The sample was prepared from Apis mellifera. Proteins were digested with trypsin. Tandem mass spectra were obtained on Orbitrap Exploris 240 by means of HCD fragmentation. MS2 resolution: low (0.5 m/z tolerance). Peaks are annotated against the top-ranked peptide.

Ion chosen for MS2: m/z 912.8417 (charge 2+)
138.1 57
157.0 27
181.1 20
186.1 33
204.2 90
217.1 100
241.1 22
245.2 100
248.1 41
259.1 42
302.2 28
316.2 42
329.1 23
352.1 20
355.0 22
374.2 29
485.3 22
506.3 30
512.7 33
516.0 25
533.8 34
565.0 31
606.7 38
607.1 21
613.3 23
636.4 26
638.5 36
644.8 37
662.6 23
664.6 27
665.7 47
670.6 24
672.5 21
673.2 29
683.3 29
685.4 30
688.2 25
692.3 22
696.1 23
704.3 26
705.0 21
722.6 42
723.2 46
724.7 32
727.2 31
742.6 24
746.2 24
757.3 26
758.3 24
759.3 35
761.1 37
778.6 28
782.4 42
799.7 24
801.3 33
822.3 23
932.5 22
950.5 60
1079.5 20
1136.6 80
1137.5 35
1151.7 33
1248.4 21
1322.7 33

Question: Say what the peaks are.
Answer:
217.1	a2
245.2	b2
248.1	y2
374.2	b3
485.3	b4-H2O
506.3	y4
932.5	b9 or y8-H2O
950.5	y8
1079.5	y9
1136.6	y10
1137.5	y10 13C
1322.7	y12

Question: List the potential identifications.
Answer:
* DEEEGEGEGEEEEETK, probability 99%

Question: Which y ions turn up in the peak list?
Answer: y2, y4, y8, y9, y10 and y12.